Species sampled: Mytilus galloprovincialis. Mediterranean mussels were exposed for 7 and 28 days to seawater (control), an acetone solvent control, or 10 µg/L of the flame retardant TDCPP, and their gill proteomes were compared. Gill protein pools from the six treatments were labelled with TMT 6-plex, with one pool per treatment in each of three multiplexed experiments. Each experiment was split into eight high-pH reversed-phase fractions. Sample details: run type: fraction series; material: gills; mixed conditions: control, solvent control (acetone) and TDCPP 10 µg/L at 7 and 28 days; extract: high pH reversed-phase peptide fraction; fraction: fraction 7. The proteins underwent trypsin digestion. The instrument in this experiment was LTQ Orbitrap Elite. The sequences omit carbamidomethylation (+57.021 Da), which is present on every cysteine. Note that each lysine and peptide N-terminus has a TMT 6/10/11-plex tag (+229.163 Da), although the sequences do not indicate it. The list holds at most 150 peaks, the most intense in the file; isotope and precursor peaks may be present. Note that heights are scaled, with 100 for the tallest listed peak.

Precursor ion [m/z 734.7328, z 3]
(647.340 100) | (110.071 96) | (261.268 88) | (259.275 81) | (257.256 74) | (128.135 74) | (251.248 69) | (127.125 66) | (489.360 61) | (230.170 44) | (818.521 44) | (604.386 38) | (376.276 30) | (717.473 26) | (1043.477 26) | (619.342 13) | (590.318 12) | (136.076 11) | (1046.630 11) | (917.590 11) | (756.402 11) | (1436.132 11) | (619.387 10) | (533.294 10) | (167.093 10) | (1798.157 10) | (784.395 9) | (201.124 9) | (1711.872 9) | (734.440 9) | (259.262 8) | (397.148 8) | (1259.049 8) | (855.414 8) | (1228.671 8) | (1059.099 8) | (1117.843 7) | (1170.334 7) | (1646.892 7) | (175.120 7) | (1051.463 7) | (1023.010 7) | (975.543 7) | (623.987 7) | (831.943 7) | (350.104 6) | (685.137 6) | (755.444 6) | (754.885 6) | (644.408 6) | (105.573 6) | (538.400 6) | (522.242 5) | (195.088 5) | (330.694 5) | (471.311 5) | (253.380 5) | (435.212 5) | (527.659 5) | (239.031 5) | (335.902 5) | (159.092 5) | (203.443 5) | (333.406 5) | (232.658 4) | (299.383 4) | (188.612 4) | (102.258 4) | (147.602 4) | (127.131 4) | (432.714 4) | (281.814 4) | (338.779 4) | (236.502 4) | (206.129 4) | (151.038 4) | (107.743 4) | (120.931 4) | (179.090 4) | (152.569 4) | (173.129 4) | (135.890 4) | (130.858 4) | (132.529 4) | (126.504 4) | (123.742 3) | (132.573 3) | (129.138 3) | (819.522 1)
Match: MTAGGHGSDIEVTLDLK (0.99)
Mods: only the fixed ones; Formula: C89[13C]8H162N22[15N]2O31S; Calculated mass: 2201.1768 Da; Precursor error: -0.1 ppm; Taxon: Mytilus galloprovincialis; Neutral mass: 2201.177 Da; Order not shown by the fragments: M1-A3, G7-D9
Assigned peaks:
- imm H, 110.071
- reporter, 127.125
- reporter, 127.131
- reporter, 128.135
- reporter, 129.138
- whole tag, 230.170
- y1, 376.276
- internal-HGSD, 397.148
- y2, 489.360
- b9^2+, 522.242
- b3, 533.294
- b4, 590.318
- y3, 604.386
- a5, 619.342
- b5, 647.340
- y4, 717.473
- a6, 756.402
- b6, 784.395
- y5, 818.521
- y5 13C, 819.522
- y6, 917.590
- b9, 1043.477
- y7, 1046.630